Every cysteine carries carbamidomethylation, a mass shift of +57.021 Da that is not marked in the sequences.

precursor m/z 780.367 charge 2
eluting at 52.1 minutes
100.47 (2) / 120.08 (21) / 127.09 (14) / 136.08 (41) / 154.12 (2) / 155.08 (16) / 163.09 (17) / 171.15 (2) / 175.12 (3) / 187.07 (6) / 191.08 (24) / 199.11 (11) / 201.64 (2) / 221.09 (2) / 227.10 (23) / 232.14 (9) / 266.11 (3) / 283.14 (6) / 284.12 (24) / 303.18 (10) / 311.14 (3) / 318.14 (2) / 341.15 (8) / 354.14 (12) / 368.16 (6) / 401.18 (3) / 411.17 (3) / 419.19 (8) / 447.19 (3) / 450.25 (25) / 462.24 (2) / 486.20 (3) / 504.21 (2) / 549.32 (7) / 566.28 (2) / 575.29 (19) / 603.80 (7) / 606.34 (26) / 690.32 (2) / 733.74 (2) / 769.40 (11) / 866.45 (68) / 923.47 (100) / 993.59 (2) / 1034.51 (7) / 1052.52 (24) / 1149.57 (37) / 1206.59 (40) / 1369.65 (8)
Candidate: [+43.0058]-FYGPEGPYGVFAGR
ID confidence: 0.80
Neutral mass: 1558.719 Da
Peaks accounted for:
| m/z | ion |
|---|---|
| 175.12 | y1 |
| 232.14 | y2 |
| 303.18 | y3 |
| 450.25 | y4 |
| 549.32 | y5 |
| 606.34 | y6 |
| 769.40 | y7 |
| 866.45 | y8 |
| 923.47 | y9 |
| 462.24 | y9++ |
| 1052.52 | y10 |
| 1149.57 | y11 |
| 575.29 | y11++ |
| 1206.59 | y12 |
| 603.80 | y12++ |
| 1369.65 | y13 |
| 191.08 | b1 |
| 354.14 | b2 |
| 411.17 | b3 |
| 1034.51 | y10-H2O |
| 566.28 | y11-H2O++ |
| 163.09 | a1 |
| 127.09 | int GP-CO |
| 155.08 | int GP |
| 187.07 | int EG |
| 199.11 | int PE-CO |
| 221.09 | int YG |
| 227.10 | int PE |
| 266.11 | int GPE-H2O |
| 284.12 | int GPE |
| 318.14 | int YGP |
| 341.15 | int GPEG |
| 447.19 | int YGPE |
| 120.08 | imm. F |
| 136.08 | imm. Y |

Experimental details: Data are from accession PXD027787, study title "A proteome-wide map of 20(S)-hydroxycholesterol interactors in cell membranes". Organism: Mus musculus. Sample details: strain: NIH3T3; material: cell lysate; extract: biotinylated 20(S)-hydroxycholesterol probe pulldown. Proteolytic enzyme: trypsin. Spectra were acquired by HCD fragmentation.